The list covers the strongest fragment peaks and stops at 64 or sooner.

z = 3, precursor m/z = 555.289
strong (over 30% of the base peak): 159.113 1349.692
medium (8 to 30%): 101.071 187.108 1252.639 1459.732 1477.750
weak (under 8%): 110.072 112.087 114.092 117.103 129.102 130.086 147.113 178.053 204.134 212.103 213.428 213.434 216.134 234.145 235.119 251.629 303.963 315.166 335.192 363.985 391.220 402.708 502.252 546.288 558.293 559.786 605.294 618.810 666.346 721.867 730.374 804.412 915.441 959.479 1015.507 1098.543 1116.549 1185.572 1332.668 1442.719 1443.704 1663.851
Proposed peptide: SVQPHRPTTNPNTSK
Confidence: 0.99
Mods: none
Monoisotopic mass: 1662.8438 Da
Explained intensity: 87%
Cleavages seen: 9 of 14
Cleavage: one end was not made by the enzyme
Order not fixed by the main ion series: S1-V2, P7-N10, P11-N12
Identified fragments:
101.071 → imm(Q)
110.072 → imm(H)
112.087 → imm(R-NH3)
129.102 → y(1)-H2O
130.086 → y(1)-NH3
147.113 → y(1)
159.113 → a(2)
187.108 → b(2)
212.103 → NP internal
216.134 → y(2)-H2O
234.145 → y(2)
235.119 → PH internal
315.166 → b(3)
335.192 → y(3)
391.220 → PHR internal
546.288 → y(5)
558.293 → y(10)++
559.786 → b(10)++
666.346 → y(12)-H2O++
730.374 → y(13)-H2O++
959.479 → y(9)
1252.639 → y(11)
1332.668 → y(12)-NH3
1349.692 → y(12)
1459.732 → y(13)-H2O
1477.750 → y(13)
1663.851 → precursor

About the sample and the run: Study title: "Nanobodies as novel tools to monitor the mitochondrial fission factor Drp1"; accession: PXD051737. Organism(s): Homo sapiens. The proteins were cleaved with trypsin. Acquired on Q Exactive HF. The software merged each recognised isotope cluster into one peak at charge 1.